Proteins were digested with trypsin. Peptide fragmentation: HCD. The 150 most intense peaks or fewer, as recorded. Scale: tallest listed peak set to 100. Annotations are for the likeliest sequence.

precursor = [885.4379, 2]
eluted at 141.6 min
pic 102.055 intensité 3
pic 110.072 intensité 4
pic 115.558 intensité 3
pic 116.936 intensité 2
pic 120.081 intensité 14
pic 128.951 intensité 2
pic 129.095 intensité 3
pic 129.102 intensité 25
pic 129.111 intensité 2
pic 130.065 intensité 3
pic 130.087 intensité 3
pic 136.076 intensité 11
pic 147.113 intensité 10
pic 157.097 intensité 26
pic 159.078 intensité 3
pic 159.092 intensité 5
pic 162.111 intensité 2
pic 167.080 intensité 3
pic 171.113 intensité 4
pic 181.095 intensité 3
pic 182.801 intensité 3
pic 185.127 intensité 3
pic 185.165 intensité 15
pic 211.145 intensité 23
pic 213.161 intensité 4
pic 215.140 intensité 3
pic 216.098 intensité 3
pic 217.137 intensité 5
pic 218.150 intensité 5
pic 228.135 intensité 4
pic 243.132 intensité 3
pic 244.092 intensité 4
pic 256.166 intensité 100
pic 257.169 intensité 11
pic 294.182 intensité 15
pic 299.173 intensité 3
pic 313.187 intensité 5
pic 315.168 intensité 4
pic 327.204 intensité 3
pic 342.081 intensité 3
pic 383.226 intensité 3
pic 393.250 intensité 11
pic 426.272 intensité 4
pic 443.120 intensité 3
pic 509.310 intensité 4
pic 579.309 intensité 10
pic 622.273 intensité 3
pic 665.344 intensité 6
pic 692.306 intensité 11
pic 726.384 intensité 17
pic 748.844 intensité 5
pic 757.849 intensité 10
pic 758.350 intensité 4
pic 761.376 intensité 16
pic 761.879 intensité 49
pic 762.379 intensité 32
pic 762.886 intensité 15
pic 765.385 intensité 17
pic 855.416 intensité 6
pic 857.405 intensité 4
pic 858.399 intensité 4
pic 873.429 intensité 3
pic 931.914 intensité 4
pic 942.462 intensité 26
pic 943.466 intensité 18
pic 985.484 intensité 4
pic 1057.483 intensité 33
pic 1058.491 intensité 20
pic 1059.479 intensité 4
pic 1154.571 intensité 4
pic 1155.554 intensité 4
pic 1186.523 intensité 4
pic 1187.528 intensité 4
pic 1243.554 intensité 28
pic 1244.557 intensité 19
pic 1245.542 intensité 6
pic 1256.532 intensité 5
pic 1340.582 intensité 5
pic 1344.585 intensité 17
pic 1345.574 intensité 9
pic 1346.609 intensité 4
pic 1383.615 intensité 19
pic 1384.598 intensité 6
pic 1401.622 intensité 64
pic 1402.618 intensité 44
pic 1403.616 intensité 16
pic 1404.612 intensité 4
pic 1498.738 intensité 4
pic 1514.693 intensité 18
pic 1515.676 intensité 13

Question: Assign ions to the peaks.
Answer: y1 +K (147.113); y2 +F (294.182); y3 +V (393.250); y5 +GE (579.309); y6 +F (726.384); y7 +E (855.416); y8 +S (942.462); y9 +N[+0.9840] (1057.483); y10 +E (1186.523); y11 +G (1243.554); y11^2 (622.273); y12 +T (1344.585); y13 +G (1401.622); y14 +I (1514.693); y14^2 (757.849); b2 +GV (157.097); b3 +V (256.166); b5 +IG (426.272); y1-NH3 (130.087); y13-H2O (1383.615); y13-NH3 (1384.598); y13-H2O^2 (692.306); y14-H2O^2 (748.844); b6-H2O (509.310); a2 (129.102); internal GT (159.078); internal IG (171.113); internal VI-CO (185.165); internal VI (213.161); internal GTG (216.098); E immonium (102.055); F immonium (120.081); b3+i (257.169); y14^2+i (758.350); y8+i (943.466); y9+i (1058.491); y10+i (1187.528); y11+i (1244.557); y13+i (1402.618); y13+2i (1403.616); y13+3i (1404.612)

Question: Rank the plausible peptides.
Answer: GVVIGTGEN[+0.9840]SEFGEVFK
Estimated probability: 99%